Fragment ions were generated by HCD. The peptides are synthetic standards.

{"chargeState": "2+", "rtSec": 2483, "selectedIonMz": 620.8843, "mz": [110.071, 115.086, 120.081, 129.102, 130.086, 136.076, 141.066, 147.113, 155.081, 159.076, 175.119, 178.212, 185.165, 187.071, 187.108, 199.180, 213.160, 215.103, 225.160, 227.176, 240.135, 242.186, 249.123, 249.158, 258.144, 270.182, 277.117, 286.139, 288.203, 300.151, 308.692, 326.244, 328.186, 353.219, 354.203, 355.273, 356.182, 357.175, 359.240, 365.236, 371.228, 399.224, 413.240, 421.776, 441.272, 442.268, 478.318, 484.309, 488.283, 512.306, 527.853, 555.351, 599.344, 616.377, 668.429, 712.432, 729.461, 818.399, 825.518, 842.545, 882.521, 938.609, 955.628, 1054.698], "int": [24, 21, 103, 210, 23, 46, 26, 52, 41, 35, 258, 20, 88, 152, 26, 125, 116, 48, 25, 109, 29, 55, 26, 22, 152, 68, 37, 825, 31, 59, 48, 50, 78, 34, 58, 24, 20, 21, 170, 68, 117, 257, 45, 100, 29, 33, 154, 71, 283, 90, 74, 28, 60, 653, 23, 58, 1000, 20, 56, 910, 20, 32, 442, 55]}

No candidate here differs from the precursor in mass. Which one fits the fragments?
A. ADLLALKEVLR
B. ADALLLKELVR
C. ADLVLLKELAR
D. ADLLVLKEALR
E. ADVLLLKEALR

Choice E, ADVLLLKEALR. Ion types: b and y; matched: 7 for A, 4 for B, 16 for C, 15 for D and 19 for E.

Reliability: 99%
Fragment ions:
| m/z | ion |
|---|---|
| 729.461 | y6 |
| 842.545 | y7 |
| 286.139 | b3 |
| 616.377 | y5 |
| 955.628 | y8 |
| 488.283 | y4 |
| 175.119 | y1 |
| 399.224 | b4 |
| 359.240 | y3 |
| 478.318 | y8++ |
| 187.071 | b2 |
| 258.144 | a3 |
| 199.180 | internal LL-CO |
| 371.228 | a4 |
| 213.160 | internal VL |
| 227.176 | internal LL |
| 421.776 | y7++ |
| 512.306 | b5 |
| 185.165 | internal VL-CO |
| 328.186 | internal DVL |
| 527.853 | y9++ |
| 365.236 | y6++ |
| 599.344 | y5-NH3 |
| 712.432 | y6-NH3 |
| 825.518 | y7-NH3 |
| 242.186 | internal LK |
| 1054.698 | y9 |
| 326.244 | internal VLL |
| 308.692 | y5++ |
| 215.103 | internal DV |
| 159.076 | a2 |
| 442.268 | internal LKEA |
| 938.609 | y8-NH3 |
| 288.203 | y2 |
| 441.272 | internal DVLL |
| 187.108 | internal DV-CO |
| 355.273 | internal LLK |
| 882.521 | b8 |